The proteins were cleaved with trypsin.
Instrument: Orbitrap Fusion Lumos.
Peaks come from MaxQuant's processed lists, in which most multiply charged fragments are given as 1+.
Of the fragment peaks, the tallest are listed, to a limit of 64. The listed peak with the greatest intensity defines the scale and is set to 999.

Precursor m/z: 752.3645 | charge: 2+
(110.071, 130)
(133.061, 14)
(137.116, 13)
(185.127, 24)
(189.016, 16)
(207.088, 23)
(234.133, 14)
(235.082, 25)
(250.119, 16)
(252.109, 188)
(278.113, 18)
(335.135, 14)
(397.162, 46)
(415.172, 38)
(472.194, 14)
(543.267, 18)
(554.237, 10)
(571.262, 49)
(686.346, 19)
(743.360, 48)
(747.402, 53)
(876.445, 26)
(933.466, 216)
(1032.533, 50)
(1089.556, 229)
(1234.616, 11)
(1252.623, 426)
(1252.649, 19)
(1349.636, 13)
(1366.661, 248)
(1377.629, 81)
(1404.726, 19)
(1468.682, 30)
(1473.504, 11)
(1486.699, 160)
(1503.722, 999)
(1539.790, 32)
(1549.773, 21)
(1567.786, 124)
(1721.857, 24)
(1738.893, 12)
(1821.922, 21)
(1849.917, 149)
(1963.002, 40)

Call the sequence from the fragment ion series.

The precursor appears at m/z 752.3645 with charge 2+; its neutral mass is 1502.714 Da.

y series, read from the C-terminus, beginning at water plus a proton (19.018):
y1 185.127: +166.109 = R(+10.01)
y(n) 747.402: +562.275 = residues not identified by this step
y(n) 876.445: +129.043 = E
y(n) 933.466: +57.021 = G
y(n) 1032.533: +99.067 = V
y(n) 1089.556: +57.023 = G
y(n) 1252.623: +163.067 = Y
y(n) 1366.661: +114.038 = N
Interval from the last y ion to the full peptide (MH+): 137.06 = H

b ladder from the N-terminus, baseline proton = 1.007:
b2 252.109: +251.102 = a gap that may be H + N (this step gives no order)
b3 415.172: +163.063 = Y
b4 472.194: +57.022 = G
b5 571.262: +99.068 = V

So far the sequence reads HNYGVGE{562.275}R(+10.01), with masses in place of the unread parts.

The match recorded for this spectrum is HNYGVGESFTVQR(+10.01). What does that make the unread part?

562.275 Da is SFTVQ, whose residues add up to 562.275.
Total: 1502.714 Da calculated, 1502.714 Da from the precursor.

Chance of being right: 99%
Labelled peaks:
- y1, 185.13
- y6, 747.40
- y7, 876.45
- y8, 933.47
- y9, 1032.53
- y10, 1089.56
- y11, 1252.62
- y12, 1366.66
- b2, 252.11
- b3, 415.17
- b4, 472.19
- b5, 571.26
- y11-H2O, 1234.62
- y12-NH3, 1349.64
- b2-NH3, 235.08
- b3-H2O, 397.16
- b5-NH3, 554.24
- a5, 543.27
- p-H2O^2, 743.36
- p, 1503.72
- internal NY-CO, 250.12
- internal NY, 278.11
- internal NYG, 335.14
- immonium H, 110.07